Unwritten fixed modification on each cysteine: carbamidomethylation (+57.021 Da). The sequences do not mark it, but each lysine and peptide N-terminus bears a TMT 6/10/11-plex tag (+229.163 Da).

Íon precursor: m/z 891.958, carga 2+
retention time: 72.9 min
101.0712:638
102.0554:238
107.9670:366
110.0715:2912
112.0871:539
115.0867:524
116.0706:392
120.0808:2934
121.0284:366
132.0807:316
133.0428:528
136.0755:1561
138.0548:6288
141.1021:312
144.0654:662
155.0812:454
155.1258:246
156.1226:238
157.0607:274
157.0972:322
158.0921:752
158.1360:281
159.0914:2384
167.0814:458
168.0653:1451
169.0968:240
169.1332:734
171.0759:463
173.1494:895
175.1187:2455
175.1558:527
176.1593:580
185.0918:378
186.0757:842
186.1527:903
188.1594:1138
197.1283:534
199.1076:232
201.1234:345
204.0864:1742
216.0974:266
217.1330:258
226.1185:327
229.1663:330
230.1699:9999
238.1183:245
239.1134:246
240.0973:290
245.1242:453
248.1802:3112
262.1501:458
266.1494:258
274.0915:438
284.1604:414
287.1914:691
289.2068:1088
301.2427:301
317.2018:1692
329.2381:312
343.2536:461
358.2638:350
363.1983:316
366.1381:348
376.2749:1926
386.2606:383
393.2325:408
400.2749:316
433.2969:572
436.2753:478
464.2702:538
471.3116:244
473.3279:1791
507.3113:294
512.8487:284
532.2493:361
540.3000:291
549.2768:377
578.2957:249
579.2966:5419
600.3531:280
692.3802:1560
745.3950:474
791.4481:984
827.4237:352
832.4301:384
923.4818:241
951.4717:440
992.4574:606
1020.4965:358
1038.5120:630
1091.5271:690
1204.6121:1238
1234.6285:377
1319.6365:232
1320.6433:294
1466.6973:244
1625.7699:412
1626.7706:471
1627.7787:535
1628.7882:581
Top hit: SFDIVCSPVWTSR - confident
Formula: C77[13C]4H124N19[15N]O23S | Calculated mass: 1781.8973 Da | Explained intensity: 47% | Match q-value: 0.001 | Observed mass: 1781.901 Da | Cleavage: one end was not made by the enzyme
Peaks accounted for: tag ion 230.1699, b3 579.2966, Imm-F 120.0808, y1 175.1187, Imm-W 159.0914, b1 317.2018, b4 692.3802, y10 1204.6121, a1 289.2068, b5 791.4481, y1-17 158.0921, y9 1091.5271, b7 1038.5120, y8 992.4574, Imm-R-17 112.0871, b2 464.2702, Imm-C(cam) 133.0428, a2 436.2753, y6 745.3950, y2 262.1501, y2-17 245.1242, b6 951.4717, internal SPV 284.1604, y7 832.4301, y4 549.2768, b9 1234.6285, y4-17 532.2493, b7-18 1020.4965, y3 363.1983, y11 isotope 1320.6433, internal SPV-18 266.1494, y12 1466.6973, a6 923.4818, y11 1319.6365

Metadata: The biological source of the sample is Homo sapiens. Digestion enzyme: trypsin. Fragmentation by HCD; spectra measured on Q Exactive.